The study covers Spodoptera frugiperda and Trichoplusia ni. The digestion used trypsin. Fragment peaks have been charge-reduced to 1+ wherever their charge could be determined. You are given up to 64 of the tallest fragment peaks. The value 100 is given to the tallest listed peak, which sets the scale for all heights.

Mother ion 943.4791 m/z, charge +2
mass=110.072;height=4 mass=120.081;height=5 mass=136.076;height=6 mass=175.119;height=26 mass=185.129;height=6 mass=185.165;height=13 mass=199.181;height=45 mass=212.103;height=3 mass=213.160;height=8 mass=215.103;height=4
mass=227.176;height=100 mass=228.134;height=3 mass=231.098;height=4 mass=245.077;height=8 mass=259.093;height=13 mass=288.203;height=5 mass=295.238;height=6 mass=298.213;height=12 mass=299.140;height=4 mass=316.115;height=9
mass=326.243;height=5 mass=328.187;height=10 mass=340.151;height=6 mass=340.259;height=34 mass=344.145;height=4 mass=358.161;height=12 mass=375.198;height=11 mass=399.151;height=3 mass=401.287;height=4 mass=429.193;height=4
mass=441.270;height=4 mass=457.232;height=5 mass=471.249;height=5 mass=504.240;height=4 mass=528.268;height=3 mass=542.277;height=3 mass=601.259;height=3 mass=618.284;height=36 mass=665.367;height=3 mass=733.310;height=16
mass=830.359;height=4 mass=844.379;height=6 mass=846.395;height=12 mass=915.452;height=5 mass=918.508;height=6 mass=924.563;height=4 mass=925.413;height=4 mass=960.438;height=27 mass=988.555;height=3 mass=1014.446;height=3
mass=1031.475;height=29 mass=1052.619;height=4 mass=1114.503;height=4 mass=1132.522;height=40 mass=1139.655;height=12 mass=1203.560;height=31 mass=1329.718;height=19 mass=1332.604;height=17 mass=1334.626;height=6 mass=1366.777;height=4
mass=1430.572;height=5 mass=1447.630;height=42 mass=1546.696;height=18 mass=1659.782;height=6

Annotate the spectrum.
175.119: y1, 185.165: internal-LV-CO, 199.181: a2, 213.160: internal-LV, 215.103: internal-VD, 227.176: b2, 228.134: internal-NL, 245.077: internal-DE, 316.115: internal-DEA, 326.243: internal-LLV, 328.187: internal-LVD, 340.259: b3, 344.145: internal-VDE, 375.198: y3, 441.270: internal-LLVD, 457.232: internal-LVDE, 504.240: y4, 601.259: y5-NH3, 618.284: y5, 733.310: y6, 846.395: y7, 960.438: y8, 1014.446: y9-NH3, 1031.475: y9, 1114.503: y10-H2O, 1132.522: y10, 1203.560: y11, 1332.604: y12, 1447.630: y13, 1546.696: y14, 1659.782: y15

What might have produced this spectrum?
ILLVDEATANLDNEAER
Certainty: firm, 99%